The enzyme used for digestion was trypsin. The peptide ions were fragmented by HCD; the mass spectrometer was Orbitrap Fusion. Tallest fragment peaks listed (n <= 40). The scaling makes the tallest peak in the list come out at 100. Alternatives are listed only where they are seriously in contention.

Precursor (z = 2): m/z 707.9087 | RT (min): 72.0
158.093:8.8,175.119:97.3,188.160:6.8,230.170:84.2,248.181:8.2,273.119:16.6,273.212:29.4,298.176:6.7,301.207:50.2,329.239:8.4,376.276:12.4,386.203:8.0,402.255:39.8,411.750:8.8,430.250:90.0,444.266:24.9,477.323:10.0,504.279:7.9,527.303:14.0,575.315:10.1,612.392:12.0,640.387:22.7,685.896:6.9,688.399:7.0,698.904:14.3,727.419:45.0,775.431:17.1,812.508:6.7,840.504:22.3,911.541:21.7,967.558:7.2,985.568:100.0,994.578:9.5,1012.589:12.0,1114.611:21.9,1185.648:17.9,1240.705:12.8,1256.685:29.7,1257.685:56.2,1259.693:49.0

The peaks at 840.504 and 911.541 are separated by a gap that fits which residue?
Peak-to-peak difference 71.037; matches alanine (A), residue mass 71.037.

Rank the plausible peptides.
[TMT6plex]-AEPISLATLDR
Estimated confidence: 0.99

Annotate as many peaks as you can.
158.093 y1-NH3 | 175.119 y1 | 230.170 intact tag | 273.119 y2-NH3 | 273.212 a1 | 298.176 int(PIS) | 301.207 b1 | 386.203 y3-NH3 | 402.255 a2 | 430.250 b2 | 504.279 y4 | 527.303 b3 | 575.315 y5 | 612.392 a4 | 640.387 b4 | 688.399 y6 | 698.904 precursor-H2O²⁺ | 727.419 b5 | 775.431 y7 | 812.508 a6 | 840.504 b6 | 911.541 b7 | 967.558 y9-H2O | 985.568 y9 | 994.578 b8-H2O | 1012.589 b8 | 1114.611 y10 | 1240.705 b10

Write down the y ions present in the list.
y1, y4, y5, y6, y7, y9 and y10.

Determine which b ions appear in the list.
b1, b2, b3, b4, b5, b6, b7, b8 and b10.

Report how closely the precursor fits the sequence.
Expected m/z 707.9088; deviation -0.1 ppm.

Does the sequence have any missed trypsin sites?
No site was missed.